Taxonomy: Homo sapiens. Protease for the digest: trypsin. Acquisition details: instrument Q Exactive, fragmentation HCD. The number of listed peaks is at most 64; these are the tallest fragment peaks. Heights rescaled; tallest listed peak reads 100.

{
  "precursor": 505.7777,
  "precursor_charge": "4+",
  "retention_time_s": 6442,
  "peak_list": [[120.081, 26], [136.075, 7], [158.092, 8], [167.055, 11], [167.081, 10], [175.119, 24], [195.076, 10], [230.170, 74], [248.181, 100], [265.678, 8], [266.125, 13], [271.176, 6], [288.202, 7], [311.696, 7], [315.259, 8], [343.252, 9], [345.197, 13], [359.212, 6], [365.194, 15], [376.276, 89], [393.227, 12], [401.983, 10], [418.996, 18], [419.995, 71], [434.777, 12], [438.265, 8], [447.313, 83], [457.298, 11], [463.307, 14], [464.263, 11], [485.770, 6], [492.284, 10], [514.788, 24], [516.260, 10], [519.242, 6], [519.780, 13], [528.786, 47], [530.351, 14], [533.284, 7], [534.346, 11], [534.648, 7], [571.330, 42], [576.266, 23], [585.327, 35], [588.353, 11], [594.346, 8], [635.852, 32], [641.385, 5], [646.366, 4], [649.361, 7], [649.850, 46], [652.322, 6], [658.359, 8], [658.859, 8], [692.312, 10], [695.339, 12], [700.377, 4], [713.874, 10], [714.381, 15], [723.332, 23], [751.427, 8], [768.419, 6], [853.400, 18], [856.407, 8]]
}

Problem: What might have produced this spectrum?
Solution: [TMT6plex]-DNGIRPSSLEQM[Oxidation]AK[TMT6plex]
Confidence: almost certain, 99%

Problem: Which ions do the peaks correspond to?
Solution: 376.276 y(1), 447.313 y(2), 230.170 tag ion, 528.786 b(8)++, 649.850 b(10)++, 585.327 b(9)++, 714.381 b(11)++ isotope, 530.351 y(3)-CH4SO, 345.197 b(1), 519.780 b(8)-H2O++, 393.227 b(5)++, 516.260 b(3), 713.874 b(11)++, 594.346 y(3), 768.419 b(5)-NH3

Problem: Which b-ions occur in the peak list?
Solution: b1, b3, b5, b8, b9, b10 and b11.

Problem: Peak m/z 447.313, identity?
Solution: m/z 447.313 is y(2): the last 2 residues (AK), charge 1+.

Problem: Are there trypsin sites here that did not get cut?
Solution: No missed sites.